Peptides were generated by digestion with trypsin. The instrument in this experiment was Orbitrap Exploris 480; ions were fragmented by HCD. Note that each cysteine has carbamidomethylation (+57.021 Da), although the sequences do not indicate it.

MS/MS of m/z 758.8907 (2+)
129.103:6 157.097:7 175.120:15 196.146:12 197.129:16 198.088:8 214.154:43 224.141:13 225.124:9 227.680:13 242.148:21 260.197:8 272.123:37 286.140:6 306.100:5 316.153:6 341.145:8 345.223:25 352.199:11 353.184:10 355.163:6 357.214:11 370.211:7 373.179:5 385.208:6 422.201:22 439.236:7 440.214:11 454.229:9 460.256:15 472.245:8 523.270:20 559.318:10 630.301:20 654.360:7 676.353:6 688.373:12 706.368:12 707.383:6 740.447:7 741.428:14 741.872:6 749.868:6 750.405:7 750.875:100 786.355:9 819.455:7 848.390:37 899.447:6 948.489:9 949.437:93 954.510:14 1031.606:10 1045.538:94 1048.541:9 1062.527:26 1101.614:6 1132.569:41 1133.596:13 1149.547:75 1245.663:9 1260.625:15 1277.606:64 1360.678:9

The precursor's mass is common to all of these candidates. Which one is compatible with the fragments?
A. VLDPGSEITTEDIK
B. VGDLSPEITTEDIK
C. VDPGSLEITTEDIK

Option B. Counting the matched b and y ions gives 4 for A, 13 for B and 4 for C.

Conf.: 99%
Interpreted peaks: a2+ (129.103), b2+ (157.097), y2+ (260.197), b3+ (272.123), int GDL (286.140), int DLS (316.153), y3-H2O+ (357.214), b4+ (385.208), b5-H2O+ (454.229), b5+ (472.245), y9++ (523.270), y6+ (706.368), y7+ (819.455), y8+ (948.489), y9+ (1045.538), y10+ (1132.569), y11+ (1245.663), y12+ (1360.678)